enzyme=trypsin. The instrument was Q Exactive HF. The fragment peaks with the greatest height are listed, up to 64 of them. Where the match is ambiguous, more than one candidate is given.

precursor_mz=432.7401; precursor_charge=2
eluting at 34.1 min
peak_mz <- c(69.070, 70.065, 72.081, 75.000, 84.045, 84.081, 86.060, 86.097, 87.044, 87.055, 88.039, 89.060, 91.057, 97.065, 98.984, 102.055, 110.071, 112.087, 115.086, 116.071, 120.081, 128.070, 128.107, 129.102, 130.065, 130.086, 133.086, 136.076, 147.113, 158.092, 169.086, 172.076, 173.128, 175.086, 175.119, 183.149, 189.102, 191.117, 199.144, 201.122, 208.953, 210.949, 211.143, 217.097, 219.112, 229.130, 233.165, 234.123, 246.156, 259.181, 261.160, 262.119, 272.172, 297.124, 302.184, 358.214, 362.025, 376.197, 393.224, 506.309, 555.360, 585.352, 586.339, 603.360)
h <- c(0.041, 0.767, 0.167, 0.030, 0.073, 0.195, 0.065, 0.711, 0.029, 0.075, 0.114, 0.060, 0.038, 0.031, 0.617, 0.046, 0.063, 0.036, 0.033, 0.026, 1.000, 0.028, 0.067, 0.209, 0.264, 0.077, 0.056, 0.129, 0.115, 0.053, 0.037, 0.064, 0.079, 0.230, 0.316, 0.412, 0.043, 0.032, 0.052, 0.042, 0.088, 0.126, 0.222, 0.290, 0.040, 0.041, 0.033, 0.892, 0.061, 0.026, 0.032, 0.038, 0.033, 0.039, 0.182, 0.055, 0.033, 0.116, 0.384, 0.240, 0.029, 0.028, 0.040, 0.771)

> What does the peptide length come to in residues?
Residue count: 7.

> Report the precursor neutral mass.
863.466 Da, where the mass equals 2 times (m/z − 1.00728).

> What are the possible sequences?
1) NFPIFAR, probability 98%

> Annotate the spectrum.
y1 (175.12); y2 (246.16); y3 (393.22); y4 (506.31); y5 (603.36); y5^2 (302.18); b2 (262.12); y1-NH3 (158.09); y2-NH3 (229.13); y3-NH3 (376.20); y5-NH3 (586.34); a1 (87.06); a2 (234.12); PI-CO internal (183.15); FA-CO internal (191.12); PI internal (211.14); FA internal (219.11); IF-CO internal (233.17); IF internal (261.16); FPI internal (358.21); imm P (70.07); imm L/I (86.10); imm R-NH3 (112.09); imm F (120.08)

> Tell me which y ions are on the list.
y1, y2, y3, y4 and y5.

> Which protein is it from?
Negative regulator of sporulation MDS3 (MDS3, P53094), residues 629 to 635.